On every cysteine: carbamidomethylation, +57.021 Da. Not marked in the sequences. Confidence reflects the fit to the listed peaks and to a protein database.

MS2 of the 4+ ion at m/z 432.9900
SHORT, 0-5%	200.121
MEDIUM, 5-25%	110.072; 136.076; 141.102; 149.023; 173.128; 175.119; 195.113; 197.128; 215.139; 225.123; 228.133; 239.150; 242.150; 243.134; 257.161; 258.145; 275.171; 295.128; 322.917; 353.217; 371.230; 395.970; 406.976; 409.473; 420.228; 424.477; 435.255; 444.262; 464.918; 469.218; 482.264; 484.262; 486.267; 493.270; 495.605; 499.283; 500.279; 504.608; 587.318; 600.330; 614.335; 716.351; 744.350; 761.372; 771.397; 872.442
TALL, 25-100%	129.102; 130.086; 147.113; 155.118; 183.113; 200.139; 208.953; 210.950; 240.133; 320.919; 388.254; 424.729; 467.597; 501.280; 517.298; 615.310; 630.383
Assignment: NITVREEEKLELQK - very likely
Elemental formula: C74H129N21O26; Calculated mass: 1727.9418 Da; Backbone bonds with an ion: 8 of 13; From protein: U5 small nuclear ribonucleoprotein 200 kDa helicase (SNRNP200, O75643); Species: Homo sapiens; Observed mass: 1727.931 Da; Residues whose order the peaks leave open: N1-I2, V4-E7, E8-K9
Assignments: {"129.102": "y(1)-H2O", "130.086": "y(1)-NH3", "147.113": "y(1)", "200.139": "a(2)", "228.133": "b(2)", "257.161": "y(2)-H2O", "258.145": "y(2)-NH3", "275.171": "y(2)", "371.230": "y(3)-NH3", "388.254": "y(3)", "435.255": "y(7)-H2O²⁺", "444.262": "y(7)²⁺", "467.597": "y(11)³⁺", "486.267": "int. TVRE", "499.283": "y(4)-H2O", "501.280": "y(12)³⁺", "517.298": "y(4)", "630.383": "y(5)"}

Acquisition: Organism(s): Homo sapiens. Proteolytic enzyme: trypsin. Fragmented by HCD.